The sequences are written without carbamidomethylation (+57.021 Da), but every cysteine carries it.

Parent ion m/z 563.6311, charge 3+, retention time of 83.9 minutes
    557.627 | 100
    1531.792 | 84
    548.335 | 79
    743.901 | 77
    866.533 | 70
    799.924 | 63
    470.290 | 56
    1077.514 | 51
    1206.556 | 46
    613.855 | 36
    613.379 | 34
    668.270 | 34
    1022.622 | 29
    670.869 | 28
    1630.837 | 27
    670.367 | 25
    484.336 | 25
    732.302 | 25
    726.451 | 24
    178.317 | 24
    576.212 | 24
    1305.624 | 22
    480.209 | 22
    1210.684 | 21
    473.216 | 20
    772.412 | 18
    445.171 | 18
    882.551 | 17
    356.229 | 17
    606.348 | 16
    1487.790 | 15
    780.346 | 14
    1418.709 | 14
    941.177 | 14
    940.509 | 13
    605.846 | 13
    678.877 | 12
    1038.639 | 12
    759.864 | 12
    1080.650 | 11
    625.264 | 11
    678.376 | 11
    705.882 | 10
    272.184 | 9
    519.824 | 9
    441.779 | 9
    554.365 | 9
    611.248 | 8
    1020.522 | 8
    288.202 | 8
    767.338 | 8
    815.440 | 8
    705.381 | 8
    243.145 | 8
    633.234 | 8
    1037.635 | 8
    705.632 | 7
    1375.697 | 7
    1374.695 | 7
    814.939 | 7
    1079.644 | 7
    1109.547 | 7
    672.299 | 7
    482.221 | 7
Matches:
1) EGFEMGVGRPEVIIR [0.99]
Mods: none; Calculated mass: 1687.8716 Da; Mass error: -0.1 ppm; Bonds covered: 14 of 14; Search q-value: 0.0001; Precursor neutral mass: 1687.871 Da; Order not fixed by the main ion series: none
Peak labels:
ion	m/z
z2	272.184
y2	288.202
y7^2	441.779
b4-H2O	445.171
y8^2	470.290
b9-H2O^2	473.216
c4	480.209
b9^2	482.221
z4	484.336
y9^2	519.824
y10^2	548.335
precursor-H2O^3	557.627
b5-H2O	576.212
z11^2	605.846
z11^2+i	606.348
c5	611.248
z5	613.379
y11^2	613.855
b6-H2O	633.234
c6	668.270
z12^2	670.367
z12^2+i	670.869
y12^2	678.376
y12^2+i	678.877
y6	726.451
b7-H2O	732.302
z13^2	743.901
c7	767.338
z14^2	772.412
z7	866.533
y7	882.551
z9	1022.622
y9	1038.639
c10	1077.514
z10	1079.644
z10+H	1080.650
c11	1206.556
z11	1210.684
c12	1305.624
c13	1418.709
c14	1531.792

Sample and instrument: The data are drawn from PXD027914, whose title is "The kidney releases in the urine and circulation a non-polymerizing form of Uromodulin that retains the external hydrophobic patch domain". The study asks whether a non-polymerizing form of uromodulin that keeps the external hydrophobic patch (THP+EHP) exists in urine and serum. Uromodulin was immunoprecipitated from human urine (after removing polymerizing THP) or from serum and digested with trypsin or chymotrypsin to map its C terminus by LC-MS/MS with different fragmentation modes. Recorded for this sample: organism: Homo sapiens; method: Orbitrap Fusion Lumos, trypsin digest, EThcD. enzyme=trypsin. Fragmented by EThcD.